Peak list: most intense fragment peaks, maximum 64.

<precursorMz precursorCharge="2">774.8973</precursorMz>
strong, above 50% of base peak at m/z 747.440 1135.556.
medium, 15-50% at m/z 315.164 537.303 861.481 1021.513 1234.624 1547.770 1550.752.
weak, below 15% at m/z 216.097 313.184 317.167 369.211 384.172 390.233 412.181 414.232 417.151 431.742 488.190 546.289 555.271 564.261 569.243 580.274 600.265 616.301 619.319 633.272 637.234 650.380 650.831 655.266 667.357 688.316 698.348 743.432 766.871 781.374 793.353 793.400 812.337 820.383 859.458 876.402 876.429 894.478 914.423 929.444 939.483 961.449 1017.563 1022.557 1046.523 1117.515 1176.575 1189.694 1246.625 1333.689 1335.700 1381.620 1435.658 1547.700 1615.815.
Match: TNVVNC(cam)NPLFSGVK
Assignment confidence: 99%
Alternative assignments: -
Mods: carbamidomethylation on C6; Mass error: +2.2 ppm; Neutral mass: 1547.780 Da; Order taken from the database: T1-N2, S11-K14
Annotation: 216.097: b(2), 313.184: internal NVV, 315.164: b(3), 390.233: y(4), 414.232: b(4), 488.190: internal VNC(cam)N, 537.303: y(5), 650.380: y(6), 667.357: y(12)++, 688.316: b(6), 747.440: y(7), 861.481: y(8), 1021.513: y(9), 1135.556: y(10), 1234.624: y(11), 1333.689: y(12)

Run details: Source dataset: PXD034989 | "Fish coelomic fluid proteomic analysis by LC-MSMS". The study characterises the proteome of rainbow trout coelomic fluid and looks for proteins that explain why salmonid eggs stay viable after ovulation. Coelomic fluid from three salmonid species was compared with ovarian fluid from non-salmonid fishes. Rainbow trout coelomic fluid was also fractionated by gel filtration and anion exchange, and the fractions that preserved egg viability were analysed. Proteins were digested with trypsin. The instrument was timsTOF Pro.